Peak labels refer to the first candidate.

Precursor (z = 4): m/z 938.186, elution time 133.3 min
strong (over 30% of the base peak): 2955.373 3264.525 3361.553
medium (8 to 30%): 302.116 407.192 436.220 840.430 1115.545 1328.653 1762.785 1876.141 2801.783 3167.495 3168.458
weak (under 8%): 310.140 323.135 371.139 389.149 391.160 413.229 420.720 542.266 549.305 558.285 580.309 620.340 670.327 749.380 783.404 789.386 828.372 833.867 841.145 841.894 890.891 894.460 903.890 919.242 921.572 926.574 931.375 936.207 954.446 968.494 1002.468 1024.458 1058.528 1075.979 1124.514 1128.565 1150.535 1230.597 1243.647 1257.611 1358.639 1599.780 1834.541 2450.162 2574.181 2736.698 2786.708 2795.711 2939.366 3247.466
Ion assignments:
* 413.229 = y3
* 542.266 = y4
* 670.327 = y5
* 783.404 = y6
* 840.430 = y7
* 420.720 = y7^2+
* 968.494 = y8
* 1115.545 = y9
* 558.285 = y9^2+
* 1230.597 = y10
* 1358.639 = y11
* 1599.780 = y13
* 1150.535 = y18^2+
* 2955.373 = y24
* 3167.495 = y26
* 3264.525 = y27
* 3361.553 = y28
* 841.145 = y28^4+
* 302.116 = b2
* 389.149 = b3
* 1075.979 = b18^2+
* 3247.466 = y27-17
* 371.139 = b3-18
* 310.140 = int. PPD
* 391.160 = int. QDF
* 407.192 = int. PPPD
Putative IDs:
1. (ac)-MQSPPPDPLGDC(cam)LRNWEDLQQDFQGIQETHR (high)
Modified residues: acetylation on the N-terminus and carbamidomethylation on C12; Matched intensity: 64%; Bond coverage: 16 of 30; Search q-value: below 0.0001; Precursor neutral mass: 3748.715 Da

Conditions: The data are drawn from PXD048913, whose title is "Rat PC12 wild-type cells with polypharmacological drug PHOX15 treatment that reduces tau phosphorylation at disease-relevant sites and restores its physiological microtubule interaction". The sample is from Rattus norvegicus. For digestion, trypsin was used. Instrument for these spectra: Q Exactive.